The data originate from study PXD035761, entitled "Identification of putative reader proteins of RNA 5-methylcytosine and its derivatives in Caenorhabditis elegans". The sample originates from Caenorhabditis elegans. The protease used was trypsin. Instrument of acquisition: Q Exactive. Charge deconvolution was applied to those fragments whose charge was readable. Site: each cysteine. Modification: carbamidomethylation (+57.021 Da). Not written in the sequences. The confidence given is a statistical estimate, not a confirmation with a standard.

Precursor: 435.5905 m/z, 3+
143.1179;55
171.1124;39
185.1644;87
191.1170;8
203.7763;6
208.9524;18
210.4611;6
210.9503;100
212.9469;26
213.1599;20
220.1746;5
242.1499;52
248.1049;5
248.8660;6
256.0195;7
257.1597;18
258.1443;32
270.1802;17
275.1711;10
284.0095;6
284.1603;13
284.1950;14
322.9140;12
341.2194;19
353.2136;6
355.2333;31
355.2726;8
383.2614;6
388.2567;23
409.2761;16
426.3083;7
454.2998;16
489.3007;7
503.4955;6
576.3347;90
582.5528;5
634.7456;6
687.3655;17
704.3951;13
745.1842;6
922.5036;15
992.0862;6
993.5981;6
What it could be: {"VLGLAFQSTLQK": "secure, 99%"}
Modified residues: none
Chemical formula: C60H101N15O17
Backbone bonds with an ion: 9 of 11
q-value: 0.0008
Organism: Caenorhabditis elegans
Precursor neutral mass: 1303.750 Da
Assigned peaks:
143.1179;55 "int LG-CO"
171.1124;39 "int LG"
185.1644;87 "a2"
191.1170;8 "unassigned"
203.7763;6 "unassigned"
208.9524;18 "unassigned"
210.4611;6 "unassigned"
210.9503;100 "unassigned"
212.9469;26 "unassigned"
213.1599;20 "b2"
220.1746;5 "unassigned"
242.1499;52 "int LQ"
248.1049;5 "unassigned"
248.8660;6 "unassigned"
256.0195;7 "unassigned"
257.1597;18 "y2-H2O"
258.1443;32 "y2-NH3"
270.1802;17 "b3"
275.1711;10 "y2"
284.0095;6 "unassigned"
284.1603;13 "unassigned"
284.1950;14 "int LGL"
322.9140;12 "unassigned"
341.2194;19 "unassigned"
353.2136;6 "unassigned"
355.2333;31 "int LGLA"
355.2726;8 "a4"
383.2614;6 "b4"
388.2567;23 "y3"
409.2761;16 "unassigned"
426.3083;7 "a5"
454.2998;16 "b5"
489.3007;7 "y4"
503.4955;6 "unassigned"
576.3347;90 "y5"
582.5528;5 "unassigned"
634.7456;6 "unassigned"
687.3655;17 "y6-NH3"
704.3951;13 "y6"
745.1842;6 "unassigned"
922.5036;15 "y8"
992.0862;6 "unassigned"
993.5981;6 "unassigned"